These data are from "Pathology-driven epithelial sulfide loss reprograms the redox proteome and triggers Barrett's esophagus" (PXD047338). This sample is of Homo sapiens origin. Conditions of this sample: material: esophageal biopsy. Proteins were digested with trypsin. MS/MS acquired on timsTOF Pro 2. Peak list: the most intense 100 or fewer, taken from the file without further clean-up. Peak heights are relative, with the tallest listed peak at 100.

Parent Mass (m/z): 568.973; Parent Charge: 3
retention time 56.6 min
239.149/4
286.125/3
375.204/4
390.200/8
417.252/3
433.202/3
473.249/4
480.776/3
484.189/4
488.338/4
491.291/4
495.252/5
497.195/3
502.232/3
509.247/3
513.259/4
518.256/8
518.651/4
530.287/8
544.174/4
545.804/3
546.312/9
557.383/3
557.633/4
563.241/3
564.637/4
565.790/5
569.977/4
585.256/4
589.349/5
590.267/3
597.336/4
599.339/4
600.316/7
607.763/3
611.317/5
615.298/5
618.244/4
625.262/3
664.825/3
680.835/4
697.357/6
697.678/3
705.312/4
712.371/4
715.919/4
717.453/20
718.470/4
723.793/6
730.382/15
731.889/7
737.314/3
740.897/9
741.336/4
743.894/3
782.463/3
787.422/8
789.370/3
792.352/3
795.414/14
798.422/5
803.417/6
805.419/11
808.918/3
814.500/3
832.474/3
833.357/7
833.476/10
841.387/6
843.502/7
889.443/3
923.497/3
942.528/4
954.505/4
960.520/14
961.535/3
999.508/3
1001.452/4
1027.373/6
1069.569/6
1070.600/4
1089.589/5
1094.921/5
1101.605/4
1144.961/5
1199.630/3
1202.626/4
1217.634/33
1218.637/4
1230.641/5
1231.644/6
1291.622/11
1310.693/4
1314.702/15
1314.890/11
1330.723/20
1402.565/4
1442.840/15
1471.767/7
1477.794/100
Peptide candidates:
1) VQFLEQQN[Deamidated]KVLETK (very likely)
Theoretical neutral mass: 1703.9094 Da
Bonds covered: 8 of 13
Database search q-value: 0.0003
From protein: Keratin, type II cytoskeletal 4 (KRT4, P19013)
Organism: Homo sapiens
Fragment matches: 1477.794 -> y12, 1217.634 -> y10, 1330.723 -> y11, 717.453 -> y6, 730.382 -> y12-H2O++, 960.520 -> y8, 390.200 -> int(FLE), 600.316 -> y10-H2O++, 803.417 -> y13++, 589.349 -> y5, 1070.600 -> y9-H2O, 375.204 -> b3, 1218.637 -> y10 isotope, 942.528 -> y8-H2O, 1310.693 -> b11-H2O, 832.474 -> y7, 1199.630 -> y10-H2O, 480.776 -> y8++